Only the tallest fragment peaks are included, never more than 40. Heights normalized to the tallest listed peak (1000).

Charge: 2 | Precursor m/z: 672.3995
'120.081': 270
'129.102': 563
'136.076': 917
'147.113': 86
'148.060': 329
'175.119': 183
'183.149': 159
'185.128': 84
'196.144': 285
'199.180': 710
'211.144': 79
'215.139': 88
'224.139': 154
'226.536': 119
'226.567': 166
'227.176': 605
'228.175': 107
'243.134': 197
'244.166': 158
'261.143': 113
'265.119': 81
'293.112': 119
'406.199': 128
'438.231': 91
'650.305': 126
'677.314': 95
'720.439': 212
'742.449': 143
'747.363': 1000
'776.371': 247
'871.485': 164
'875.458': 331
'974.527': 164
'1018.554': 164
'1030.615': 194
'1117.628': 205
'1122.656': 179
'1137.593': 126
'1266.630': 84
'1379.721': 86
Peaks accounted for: 147.113: y1 +K, 244.166: y2 +P, 742.449: y7, 871.485: y8 +E, 1018.554: y9 +F, 1117.628: y10 +V, 227.176: b2 +II, 129.102: y1-H2O, 199.180: a2, 120.081: imm(F)
Plausible peptides:
1) IIVFEGLLSQPK, probability 0.99
Molecular formula: C64H106N14O17; Calculated monoisotopic mass: 1342.7860 Da; Share of listed intensity explained: 33%; Bond coverage: 6 of 11; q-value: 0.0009; Protein match: Alpha-mannosidase (Ferpe_1013, H9UC79); Organism: Fervidobacterium pennivorans; Neutral mass: 1342.784 Da

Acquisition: Material from Fervidobacterium pennivorans DSM 9078 was analysed. Recorded for this sample: strain: DSM 9078; genome: CP003260. The peptides result from digestion with trypsin. For these measurements the instrument was Orbitrap Exploris 480.